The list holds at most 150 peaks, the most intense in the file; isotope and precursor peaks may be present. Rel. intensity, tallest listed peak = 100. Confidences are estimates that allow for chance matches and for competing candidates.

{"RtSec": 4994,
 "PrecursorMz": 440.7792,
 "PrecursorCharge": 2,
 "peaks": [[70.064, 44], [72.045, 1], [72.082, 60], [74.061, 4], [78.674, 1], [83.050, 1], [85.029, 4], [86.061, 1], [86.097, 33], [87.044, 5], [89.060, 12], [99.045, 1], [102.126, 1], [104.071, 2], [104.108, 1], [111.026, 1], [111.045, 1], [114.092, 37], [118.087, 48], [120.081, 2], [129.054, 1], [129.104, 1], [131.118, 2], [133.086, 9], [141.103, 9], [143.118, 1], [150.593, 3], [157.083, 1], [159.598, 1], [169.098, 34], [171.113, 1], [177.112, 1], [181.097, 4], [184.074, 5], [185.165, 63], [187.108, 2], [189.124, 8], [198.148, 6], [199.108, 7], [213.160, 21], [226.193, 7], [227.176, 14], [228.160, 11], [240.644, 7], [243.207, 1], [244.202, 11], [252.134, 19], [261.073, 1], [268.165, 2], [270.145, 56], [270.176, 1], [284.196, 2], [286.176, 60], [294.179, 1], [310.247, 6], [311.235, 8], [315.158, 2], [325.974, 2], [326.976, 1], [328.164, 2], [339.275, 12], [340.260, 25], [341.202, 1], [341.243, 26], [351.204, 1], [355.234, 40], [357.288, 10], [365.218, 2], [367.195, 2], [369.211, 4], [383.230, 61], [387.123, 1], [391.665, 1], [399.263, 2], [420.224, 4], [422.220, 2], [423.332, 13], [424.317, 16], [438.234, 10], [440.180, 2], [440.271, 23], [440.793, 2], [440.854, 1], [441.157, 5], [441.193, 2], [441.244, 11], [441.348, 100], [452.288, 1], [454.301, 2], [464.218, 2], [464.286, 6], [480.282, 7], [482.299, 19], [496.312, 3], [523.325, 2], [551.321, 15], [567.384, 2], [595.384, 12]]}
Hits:
1) APTLVLAPV | 70%
2) APTLVLPAV | 25%
Precursor neutral mass: 879.544 Da
Peak annotations (best match):
118.087	y1
286.176	y3
399.263	y4
169.098	b2
270.145	b3
383.230	b4
482.299	b5
595.384	b6
268.165	y3-H2O
252.134	b3-H2O
365.218	b4-H2O
464.286	b5-H2O
141.103	a2
355.234	a4
454.301	a5
567.384	a6
171.113	internal-PT-CO
181.097	internal-PT-H2O
185.165	internal-LV-CO
199.108	internal-PT
213.160	internal-LV
284.196	internal-VLA
70.064	imm(P)
72.082	imm(V)
74.061	imm(T)
86.097	imm(L/I)

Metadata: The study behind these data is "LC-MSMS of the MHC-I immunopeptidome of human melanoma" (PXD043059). Derived from Homo sapiens. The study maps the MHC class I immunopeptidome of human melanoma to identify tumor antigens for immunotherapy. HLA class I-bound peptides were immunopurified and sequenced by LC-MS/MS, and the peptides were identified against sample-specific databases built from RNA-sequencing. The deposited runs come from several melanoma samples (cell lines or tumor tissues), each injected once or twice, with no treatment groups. Sample details: extract: MHC class I immunoprecipitated peptides. The peptides were not produced by a protease digestion step. The instrument was orbitrap.